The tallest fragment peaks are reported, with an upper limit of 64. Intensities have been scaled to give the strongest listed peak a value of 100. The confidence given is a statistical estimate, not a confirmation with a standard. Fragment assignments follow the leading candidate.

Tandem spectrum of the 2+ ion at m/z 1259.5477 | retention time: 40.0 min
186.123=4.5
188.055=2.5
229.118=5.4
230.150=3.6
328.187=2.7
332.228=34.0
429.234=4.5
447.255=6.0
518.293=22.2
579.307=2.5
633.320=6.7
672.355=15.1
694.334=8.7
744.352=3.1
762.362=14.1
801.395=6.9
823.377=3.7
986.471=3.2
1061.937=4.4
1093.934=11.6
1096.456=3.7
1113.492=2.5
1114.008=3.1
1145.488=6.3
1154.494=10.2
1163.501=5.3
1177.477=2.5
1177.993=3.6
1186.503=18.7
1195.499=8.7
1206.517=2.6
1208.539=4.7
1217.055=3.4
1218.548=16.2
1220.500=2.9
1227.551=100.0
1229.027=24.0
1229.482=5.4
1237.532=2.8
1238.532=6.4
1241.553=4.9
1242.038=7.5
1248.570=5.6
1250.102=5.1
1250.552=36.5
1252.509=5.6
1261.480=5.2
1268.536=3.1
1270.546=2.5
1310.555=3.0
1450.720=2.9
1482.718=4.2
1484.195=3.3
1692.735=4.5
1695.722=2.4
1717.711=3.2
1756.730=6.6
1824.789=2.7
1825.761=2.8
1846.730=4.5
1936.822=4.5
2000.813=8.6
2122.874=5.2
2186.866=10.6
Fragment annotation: y3 +GKK at 332.228 | y4 +D at 447.255 | y5 +A at 518.293 | y6 +D at 633.320 | y7 +E at 762.362 | y12 at 1310.555 | y16 at 1717.711 | y17 +E at 1846.730 | y21^2 at 1145.488 | b2 +VE at 229.118 | b3 +V at 328.187 | b4 +T at 429.234 | b6 +KD at 672.355 | b7 +E at 801.395 | b9 +GQ at 986.471 | b11 +AE[Cation:Na] at 1208.539 | b16 at 1756.730 | b18 +ED at 2000.813 | b20 +AD at 2186.866 | b20^2 at 1093.934 | b22^2 +GK at 1186.503 | y7-H2O at 744.352 | y21-CH4SO^2 at 1113.492 | b16-CH4SO at 1692.735 | b20-CH4SO at 2122.874 | b22-H2O^2 at 1177.477 | precursor-CH4SO^2 at 1227.551 | precursor-H2O^2 at 1250.552 | int(GK) at 186.123 | int(TK) at 230.150
Candidate: VEVTKDEGQAEATNM[Oxidation]DEDADGKK, carrying a sodium ion in place of a proton (+21.982 Da) at an undetermined site
Certainty: fairly high, 90%
Precursor neutral mass: 2517.081 Da

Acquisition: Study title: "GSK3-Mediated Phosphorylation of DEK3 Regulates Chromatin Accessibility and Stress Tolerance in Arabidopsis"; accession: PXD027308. Origin (species): Arabidopsis thaliana. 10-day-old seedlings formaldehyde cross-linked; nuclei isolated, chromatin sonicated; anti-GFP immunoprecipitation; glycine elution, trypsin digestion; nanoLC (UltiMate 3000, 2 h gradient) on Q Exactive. Protein digestion was performed with trypsin. Instrument used: Q Exactive. Fragmentation used: HCD.